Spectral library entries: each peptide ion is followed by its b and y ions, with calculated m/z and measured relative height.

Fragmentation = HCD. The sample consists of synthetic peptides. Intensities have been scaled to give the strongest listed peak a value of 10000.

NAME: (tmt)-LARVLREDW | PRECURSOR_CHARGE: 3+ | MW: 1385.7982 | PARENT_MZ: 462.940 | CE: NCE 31
# peak_mz	RA	Ion
205.097	5000	y1
285.700	10000	b3^2+
320.124	1667	y2
343.254	5000	b1
391.776	3334	b5^2+
414.291	5000	b2
591.861	3334	b8^2+
605.268	3334	y4
718.352	5000	y5
817.420	5000	y6

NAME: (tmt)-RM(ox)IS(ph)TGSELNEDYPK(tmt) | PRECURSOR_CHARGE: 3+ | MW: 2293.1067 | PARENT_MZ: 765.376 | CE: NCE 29
# peak_mz	RA	Ion
237.168	1300	y2^2+
267.157	300	b2^2+
318.700	300	y3^2+
323.699	300	b3^2+
376.276	2300	y1
386.271	400	b1
473.328	10000	y2
486.233	100	b6^2+
554.298	300	y7^2+
594.270	800	b8^2+
618.819	500	y8^2+
636.392	3701	y3
646.391	100	b3
650.812	500	b9^2+
707.834	600	b10^2+
741.370	300	y11^2+
751.419	2100	y4
772.355	900	b11^2+
829.868	1100	b12^2+
880.461	1100	y5
911.400	600	b13^2+
994.504	1400	y6
1107.588	600	y7
1236.631	200	y8

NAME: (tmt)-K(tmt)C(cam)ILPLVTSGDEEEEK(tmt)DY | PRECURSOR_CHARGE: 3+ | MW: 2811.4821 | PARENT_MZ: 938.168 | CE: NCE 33
# peak_mz	RA	Ion
182.081	200	y1
374.233	900	b2^2+
430.775	3899	b3^2+
487.317	10000	b4^2+
535.843	2400	b5^2+
587.428	400	b1
592.385	9102	b6^2+
641.920	5000	b7^2+
654.366	1300	y3
692.444	2200	b8^2+
735.960	600	b9^2+
747.459	500	b2
764.470	300	b10^2+
783.409	1400	y4
821.984	1300	b11^2+
860.543	1100	b3
886.505	500	b12^2+
912.451	1400	y5
951.026	500	b13^2+
973.627	3101	b4
1041.494	1100	y6
1080.069	200	b15^2+
1170.536	800	y7
1183.764	600	b6
1282.832	500	b7
1285.563	600	y8
1342.585	1300	y9
1429.617	1200	y10
1530.665	1100	y11
1629.733	500	y12
1839.870	400	y14

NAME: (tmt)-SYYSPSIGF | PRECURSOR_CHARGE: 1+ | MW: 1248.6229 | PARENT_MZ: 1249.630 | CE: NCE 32
# peak_mz	RA	Ion
223.108	200	y2
317.202	2200	b1
336.192	200	y3
480.266	4900	b2
520.277	1200	y5
607.309	300	y6
643.329	7900	b3
730.361	10000	b4
827.414	400	b5
914.446	5098	b6
1027.530	2200	b7
1084.551	1200	b8

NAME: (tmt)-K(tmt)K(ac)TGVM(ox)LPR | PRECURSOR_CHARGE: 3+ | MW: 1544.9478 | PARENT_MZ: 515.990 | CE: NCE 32
# peak_mz	RA	Ion
175.119	3999	y1
272.172	1700	y2
294.218	3101	b1^2+
379.270	4199	b2^2+
385.256	1100	y3
429.794	3999	b3^2+
458.305	3501	b4^2+
507.839	10000	b5^2+
581.357	9800	b6^2+
631.360	700	y5
637.899	7500	b7^2+
686.425	1000	b8^2+
688.381	1100	y6
789.429	900	y7
959.534	800	y8

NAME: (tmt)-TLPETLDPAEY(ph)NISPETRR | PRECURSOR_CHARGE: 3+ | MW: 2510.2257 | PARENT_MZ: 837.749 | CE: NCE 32
# peak_mz	RA	Ion
175.119	800	y1
216.638	200	y3^2+
329.685	1801	y5^2+
331.220	900	y2
373.201	1400	y6^2+
429.743	500	y7^2+
432.268	500	y3
444.302	2200	b2
486.765	600	y8^2+
608.280	500	y9^2+
658.363	800	y5
670.397	800	b4
672.801	200	y10^2+
745.395	500	y6
756.846	10000	y12^2+
771.445	800	b5
814.359	300	y13^2+
858.479	100	y7
884.529	500	b6
921.425	100	y15^2+
999.556	5200	b7
1034.473	500	y17^2+
1167.646	200	b9
1169.064	200	b18^2+
1215.552	200	y9
1296.688	200	b10
1344.594	100	y10
1512.684	400	y12